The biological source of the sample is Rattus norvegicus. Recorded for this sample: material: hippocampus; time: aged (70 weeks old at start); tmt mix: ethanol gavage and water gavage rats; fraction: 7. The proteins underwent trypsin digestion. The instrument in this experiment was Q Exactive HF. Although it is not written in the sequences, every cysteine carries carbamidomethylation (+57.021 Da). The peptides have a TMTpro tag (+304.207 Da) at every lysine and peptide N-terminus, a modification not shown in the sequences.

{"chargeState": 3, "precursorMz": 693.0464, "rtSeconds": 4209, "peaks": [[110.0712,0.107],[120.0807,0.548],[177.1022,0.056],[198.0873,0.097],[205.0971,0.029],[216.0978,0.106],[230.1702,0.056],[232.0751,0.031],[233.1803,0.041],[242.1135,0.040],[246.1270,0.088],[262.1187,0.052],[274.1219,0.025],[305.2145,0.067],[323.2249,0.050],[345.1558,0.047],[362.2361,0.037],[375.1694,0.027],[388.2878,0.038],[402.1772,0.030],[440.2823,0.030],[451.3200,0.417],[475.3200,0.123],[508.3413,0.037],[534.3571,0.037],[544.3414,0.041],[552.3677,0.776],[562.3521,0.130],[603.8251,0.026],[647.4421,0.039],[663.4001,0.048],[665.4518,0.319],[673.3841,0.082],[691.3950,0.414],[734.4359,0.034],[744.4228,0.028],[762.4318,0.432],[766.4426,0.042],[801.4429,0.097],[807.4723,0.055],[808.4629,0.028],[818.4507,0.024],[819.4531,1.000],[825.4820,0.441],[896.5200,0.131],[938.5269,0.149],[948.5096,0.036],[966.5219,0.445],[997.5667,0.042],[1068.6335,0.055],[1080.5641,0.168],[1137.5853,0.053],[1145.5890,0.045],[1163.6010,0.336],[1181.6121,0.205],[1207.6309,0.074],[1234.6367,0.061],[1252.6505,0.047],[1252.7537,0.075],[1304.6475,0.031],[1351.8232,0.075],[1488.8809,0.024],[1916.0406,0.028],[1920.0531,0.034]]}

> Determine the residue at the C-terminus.
Lysine (K).

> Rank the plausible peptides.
{"GLSEAGFNTACLTK": "99%"}

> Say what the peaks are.
120.0807	imm F
177.1022	internal GF-CO
198.0873	internal NT-H2O
205.0971	internal GF
216.0978	internal NT
232.0751	internal AC
246.1270	internal CL-CO
262.1187	internal FN
274.1219	internal CL
305.2145	tag ion
362.2361	b1
375.1694	internal CLT
451.3200	y1
475.3200	b2
534.3571	a3
544.3414	b3-H2O
552.3677	y2
562.3521	b3
647.4421	y3-H2O
663.4001	a4
665.4518	y3
673.3841	b4-H2O
691.3950	b4
734.4359	a5
744.4228	b5-H2O
762.4318	b5
801.4429	b6-H2O
807.4723	y4-H2O
808.4629	y4-NH3
819.4531	b6
825.4820	y4
896.5200	y5
938.5269	a7
948.5096	b7-H2O
966.5219	b7
997.5667	y6
1080.5641	b8
1163.6010	b9-H2O
1181.6121	b9
1234.6367	b10-H2O
1252.6505	b10

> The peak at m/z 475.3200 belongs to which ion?
The ion b2 gives the peak at m/z 475.3200; it corresponds to the first 2 residues (GL), charge 1+.

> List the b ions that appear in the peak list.
b1, b2, b3, b4, b5, b6, b7, b8, b9 and b10.

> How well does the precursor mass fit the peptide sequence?
m/z calculated: 693.0463. Resulting error: +0.1 ppm.